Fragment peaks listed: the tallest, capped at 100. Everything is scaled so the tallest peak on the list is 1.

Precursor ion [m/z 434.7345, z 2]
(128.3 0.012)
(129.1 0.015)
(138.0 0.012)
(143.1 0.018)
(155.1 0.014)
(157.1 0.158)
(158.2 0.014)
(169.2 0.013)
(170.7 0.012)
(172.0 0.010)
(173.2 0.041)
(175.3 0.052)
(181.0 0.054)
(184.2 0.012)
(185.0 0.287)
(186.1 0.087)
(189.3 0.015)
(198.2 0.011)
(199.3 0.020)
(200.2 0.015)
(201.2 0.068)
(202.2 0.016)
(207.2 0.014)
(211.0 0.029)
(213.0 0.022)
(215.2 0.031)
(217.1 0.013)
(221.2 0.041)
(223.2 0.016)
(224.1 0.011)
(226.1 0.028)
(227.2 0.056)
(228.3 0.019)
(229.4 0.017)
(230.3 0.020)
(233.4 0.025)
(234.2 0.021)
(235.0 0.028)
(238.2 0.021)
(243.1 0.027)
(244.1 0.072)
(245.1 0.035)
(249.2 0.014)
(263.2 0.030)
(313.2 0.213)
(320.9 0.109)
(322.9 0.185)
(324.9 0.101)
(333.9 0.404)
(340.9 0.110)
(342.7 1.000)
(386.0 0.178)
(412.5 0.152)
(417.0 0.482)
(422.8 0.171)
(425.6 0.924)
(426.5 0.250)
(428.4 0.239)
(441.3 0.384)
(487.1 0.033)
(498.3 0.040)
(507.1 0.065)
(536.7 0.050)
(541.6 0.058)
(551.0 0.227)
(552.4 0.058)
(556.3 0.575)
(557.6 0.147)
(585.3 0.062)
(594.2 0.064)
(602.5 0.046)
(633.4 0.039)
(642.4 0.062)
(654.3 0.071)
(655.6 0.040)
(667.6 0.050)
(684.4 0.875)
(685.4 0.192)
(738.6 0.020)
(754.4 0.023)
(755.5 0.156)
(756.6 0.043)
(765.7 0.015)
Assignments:
441.3	y_3 +PYR(+6)
556.3	y_4 +D
684.4	y_5 +Q
342.7	y_5++
755.5	y_6 +A
185.0	b_2 +LA
313.2	b_3 +Q
157.1	a_2
425.6	precursor-H2O++
685.4	y_5 M+1
756.6	y_6 M+1
Interpretation: LAQDPYR(+6) (prob. 98%)
Modified residues: a heavy SILAC label on R7
Elemental formula: C32[13C]6H59N11O12
Calculated mass: 867.4546 Da
Error: -0.2 ppm
Cleavages seen: 4 of 6
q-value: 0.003
Protein: Protein SON (SON, P18583)
Species: Homo sapiens
Order taken from the database: P5-R7

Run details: This one is from Homo sapiens. Recorded for this sample: strain: Flp-In T-REx 293; material: cells; time: 3 h induction. Protein digestion was performed with trypsin. Measured on LTQ Orbitrap Elite. The fragment scans are low resolution (about ±0.5 m/z).